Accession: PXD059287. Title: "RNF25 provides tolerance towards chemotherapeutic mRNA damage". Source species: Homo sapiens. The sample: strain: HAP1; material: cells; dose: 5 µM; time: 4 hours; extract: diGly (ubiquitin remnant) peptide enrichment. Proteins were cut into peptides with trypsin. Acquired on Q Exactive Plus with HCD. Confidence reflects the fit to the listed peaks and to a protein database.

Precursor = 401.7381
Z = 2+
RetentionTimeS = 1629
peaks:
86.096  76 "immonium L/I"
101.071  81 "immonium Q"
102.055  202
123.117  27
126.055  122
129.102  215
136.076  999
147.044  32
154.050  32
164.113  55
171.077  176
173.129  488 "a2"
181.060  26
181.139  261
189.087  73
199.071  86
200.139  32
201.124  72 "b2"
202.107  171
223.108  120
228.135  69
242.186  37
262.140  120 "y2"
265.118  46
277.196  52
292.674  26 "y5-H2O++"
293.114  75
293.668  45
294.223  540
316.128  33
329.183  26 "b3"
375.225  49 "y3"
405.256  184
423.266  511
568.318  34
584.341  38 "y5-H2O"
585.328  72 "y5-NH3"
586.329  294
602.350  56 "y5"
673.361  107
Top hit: TVQVIKD - fairly confident, 95%
Modifications: none
Theoretical neutral mass: 801.4596 Da
Precursor error: +2.5 ppm
Explained intensity: 19%
Bonds covered: 4 of 6
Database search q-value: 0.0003
From protein: Cardiolipin synthase (CMP-forming) (CRLS1, Q9UJA2)
Residues: 295-301
Protein's organism: Homo sapiens
Precursor neutral mass: 801.462 Da
Stretches of unproven order: T1-V2, K6-D7